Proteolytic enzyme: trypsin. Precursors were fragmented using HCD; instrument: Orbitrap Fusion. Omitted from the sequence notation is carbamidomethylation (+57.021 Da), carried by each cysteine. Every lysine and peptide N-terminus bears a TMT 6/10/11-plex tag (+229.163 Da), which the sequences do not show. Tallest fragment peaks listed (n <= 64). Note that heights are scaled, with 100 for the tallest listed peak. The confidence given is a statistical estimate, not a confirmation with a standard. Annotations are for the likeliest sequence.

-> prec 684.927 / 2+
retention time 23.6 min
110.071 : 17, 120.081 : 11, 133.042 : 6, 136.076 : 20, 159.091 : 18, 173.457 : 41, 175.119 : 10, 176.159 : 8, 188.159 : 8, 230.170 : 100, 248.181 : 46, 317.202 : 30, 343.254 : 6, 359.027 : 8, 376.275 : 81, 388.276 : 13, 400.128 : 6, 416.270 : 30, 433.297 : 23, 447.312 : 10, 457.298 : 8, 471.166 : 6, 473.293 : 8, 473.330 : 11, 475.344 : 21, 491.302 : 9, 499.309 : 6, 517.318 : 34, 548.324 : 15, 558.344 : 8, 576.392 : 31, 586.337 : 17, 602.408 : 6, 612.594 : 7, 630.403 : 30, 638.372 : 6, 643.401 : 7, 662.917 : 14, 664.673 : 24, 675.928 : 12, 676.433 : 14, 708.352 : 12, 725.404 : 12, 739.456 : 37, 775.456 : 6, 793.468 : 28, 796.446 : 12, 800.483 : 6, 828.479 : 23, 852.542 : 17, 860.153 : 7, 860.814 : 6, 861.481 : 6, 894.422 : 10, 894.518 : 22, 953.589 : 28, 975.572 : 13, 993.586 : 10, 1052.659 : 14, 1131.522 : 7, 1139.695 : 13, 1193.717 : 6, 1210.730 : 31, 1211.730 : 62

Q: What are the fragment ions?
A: 376.275 = y1 | 475.344 = y2 | 576.392 = y3 | 739.456 = y4 | 852.542 = y5 | 953.589 = y6 | 1052.659 = y7 | 317.202 = b1 | 416.270 = b2 | 517.318 = b3 | 630.403 = b4 | 793.468 = b5 | 894.518 = b6 | 993.586 = b7 | 499.309 = b3-H2O | 775.456 = b5-H2O | 975.572 = b7-H2O | 388.276 = a2 | 602.408 = a4 | 675.928 = precursor-H2O 2+ | 136.076 = Y immonium | 230.170 = intact tag | 676.433 = precursor-H2O 2+ iso1

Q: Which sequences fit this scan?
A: SVTLYTVK - confident

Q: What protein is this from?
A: Neurolysin, mitochondrial (NLN, Q9BYT8), residues 417 to 424.

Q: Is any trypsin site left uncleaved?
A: No site was missed.